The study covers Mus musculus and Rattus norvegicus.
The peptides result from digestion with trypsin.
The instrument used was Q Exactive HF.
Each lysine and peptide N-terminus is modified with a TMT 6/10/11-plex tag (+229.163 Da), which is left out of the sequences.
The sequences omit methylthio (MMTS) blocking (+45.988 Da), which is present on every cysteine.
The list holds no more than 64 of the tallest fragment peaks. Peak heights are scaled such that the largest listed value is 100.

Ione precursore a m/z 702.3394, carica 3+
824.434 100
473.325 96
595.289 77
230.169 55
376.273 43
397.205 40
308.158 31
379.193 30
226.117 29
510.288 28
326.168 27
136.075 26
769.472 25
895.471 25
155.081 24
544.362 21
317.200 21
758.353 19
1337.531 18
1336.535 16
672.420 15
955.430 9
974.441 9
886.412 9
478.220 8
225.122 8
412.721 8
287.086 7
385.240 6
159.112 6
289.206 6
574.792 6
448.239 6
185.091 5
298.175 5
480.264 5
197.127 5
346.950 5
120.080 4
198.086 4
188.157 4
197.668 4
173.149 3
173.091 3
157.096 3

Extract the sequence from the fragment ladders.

For the precursor at m/z 702.3394 in charge state 3+, the neutral mass is 2103.996 Da.

For the y series, read from the C-terminus and start from water plus a proton (19.018):
y1 376.273: +357.255 = K(+229.16)
y2 473.325: +97.052 = P
y3 544.362: +71.037 = A
y? 672.420: +128.058 = perhaps Q, or A + G (order unknown)
y? 769.472: +97.052 = P
Remainder from the last y ion to MH+: 1335.53 = residues not identified by this step

Reading the b ions from the N-terminus, with a proton (1.007) as the start:
b1 317.200: +316.193 = S with the terminal +229.16
b2 480.264: +163.064 = Y
b3 595.289: +115.025 = D
b4 758.353: +163.064 = Y
b5 886.412: +128.059 = Q
b? 1336.535: +450.123 = residues not identified by this step

From these steps alone: SYDYQ{450.123}P{128.058}APK.

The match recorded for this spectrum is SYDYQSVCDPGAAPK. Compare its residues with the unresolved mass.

450.123 Da is SVC[+45.9877]D, whose residues add up to 450.124.
128.058 Da is GA, whose residues add up to 128.059.
Calculated mass 2104.001 Da; observed 2103.996 Da.

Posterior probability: 99%
Fragment assignments:
y2	473.325
b3	595.289
cleaved tag	230.169
y1	376.273
internal PGA	226.117
Imm-Y	136.075
y6	769.472
internal PG	155.081
y3	544.362
b1	317.200
b4	758.353
b9 isotope	1337.531
b9	1336.535
y5	672.420
b6-H2O	955.430
b5	886.412
y6^2+	385.240
a1	289.206
b2	480.264